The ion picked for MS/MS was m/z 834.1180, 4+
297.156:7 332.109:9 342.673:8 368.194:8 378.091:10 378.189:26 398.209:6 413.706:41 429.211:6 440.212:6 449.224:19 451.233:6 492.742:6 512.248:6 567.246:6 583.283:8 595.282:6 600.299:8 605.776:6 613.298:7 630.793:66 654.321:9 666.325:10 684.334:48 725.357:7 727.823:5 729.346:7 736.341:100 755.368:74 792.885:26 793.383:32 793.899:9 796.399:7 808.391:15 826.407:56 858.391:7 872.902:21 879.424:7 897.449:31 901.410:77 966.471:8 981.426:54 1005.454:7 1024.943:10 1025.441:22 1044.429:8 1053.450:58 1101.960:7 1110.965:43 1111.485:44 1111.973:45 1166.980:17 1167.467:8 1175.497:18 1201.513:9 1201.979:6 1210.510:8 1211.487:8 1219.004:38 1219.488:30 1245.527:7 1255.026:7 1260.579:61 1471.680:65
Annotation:
* 297.156 = internal PGAA
* 332.109 = internal SED
* 368.194 = internal PGAAA
* 378.091 = internal C(+57.02)GC(+57.02)
* 398.209 = b5
* 451.233 = b6-H2O
* 583.283 = y4-NH3
* 595.282 = b8-H2O
* 600.299 = y4
* 613.298 = b8
* 630.793 = y10 2+
* 666.325 = b9-H2O
* 684.334 = b9
* 727.823 = y12-NH3 2+
* 729.346 = y5
* 736.341 = y12 2+
* 755.368 = b10
* 792.885 = y13 2+
* 793.383 = y13 2+ isotope
* 808.391 = b11-H2O
* 826.407 = b11
* 858.391 = y6
* 872.902 = y14 2+
* 879.424 = b12-H2O
* 897.449 = b12
* 901.410 = y15 2+
* 966.471 = b13-H2O
* 981.426 = y16 2+
* 1005.454 = y7
* 1024.943 = y17 2+
* 1025.441 = y17 2+ isotope
* 1053.450 = y18 2+
* 1101.960 = y19-H2O 2+
* 1110.965 = y19 2+
* 1166.980 = y20-NH3 2+
* 1175.497 = y20 2+
* 1219.004 = y21 2+
* 1245.527 = y22-H2O 2+
* 1260.579 = y10
* 1471.680 = y12
Top hit: TPGAAASGAAAASEDGSC(+57.02)GC(+57.02)LPNPGTFEEC(+57.02)HRK (98%)
Modified residues: carbamidomethylation on C18, carbamidomethylation on C20 and carbamidomethylation on C30
Calculated mass: 3332.4245 Da
Error: +5.5 ppm
Matched intensity: 76%
Backbone bonds with an ion: 20 of 32
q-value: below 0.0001
Source protein: Mitochondrial import receptor subunit TOM40 homolog (Tomm40, Q9QYA2)
Position in protein: 57-89
Species: Mus musculus
Precursor neutral mass: 3332.443 Da

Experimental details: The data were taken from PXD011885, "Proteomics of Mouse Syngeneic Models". Source species: Mus musculus. Ten commonly used mouse syngeneic tumor models were characterised by proteomics, alongside genomics and transcriptomics, to compare them with human tumors for immuno-oncology model selection. Cells grown in vitro and tumors grown in immunocompetent strain-matched mice were split into membrane-enriched and soluble fractions. These runs are membrane fractions, one per model. Sample details: strain: RENCA; tumor type: renal cancer; extract: membrane-enriched fraction. The protease used was trypsin. Run on Q Exactive, fragmented with HCD.